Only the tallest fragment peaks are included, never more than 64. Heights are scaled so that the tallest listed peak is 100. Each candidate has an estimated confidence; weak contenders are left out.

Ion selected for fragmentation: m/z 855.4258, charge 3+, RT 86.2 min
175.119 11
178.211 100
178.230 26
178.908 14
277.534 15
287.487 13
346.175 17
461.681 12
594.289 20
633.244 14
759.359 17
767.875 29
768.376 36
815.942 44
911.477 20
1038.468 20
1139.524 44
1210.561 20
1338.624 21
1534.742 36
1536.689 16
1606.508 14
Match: ISYFTFIGTPVQATNMNDFK(gg)R
Confidence in the match: high, 90%
PTMs: a diglycine remnant of ubiquitin on K20; Calculated monoisotopic mass: 2563.2529 Da; Error: +1.0 ppm; Bonds covered: 6 of 20; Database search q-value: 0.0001; Protein's organism: Homo sapiens; Neutral mass: 2563.256 Da; Residues whose order the peaks leave open: I1-T9, P10-V11, N15-K20
Fragment assignments: 175.12 y1, 346.18 b3-H2O, 594.29 b5-H2O, 767.88 y12^2+, 768.38 y12^2+ 13C, 1038.47 y7, 1139.52 y8, 1210.56 y9, 1338.62 y10, 1534.74 y12

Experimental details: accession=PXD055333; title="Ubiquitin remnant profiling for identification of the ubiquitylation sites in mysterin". organism=Homo sapiens. Sample conditions: strain: HEK293T; material: cells; genotype: mysterin RING finger and ATPase mutant (H4014N/K2426A/K2775A) overexpression; extract: K-ε-GG ubiquitin remnant peptide enrichment. Protein cleavage by trypsin. The peptide ions were fragmented by HCD; the mass spectrometer was Orbitrap Fusion Lumos.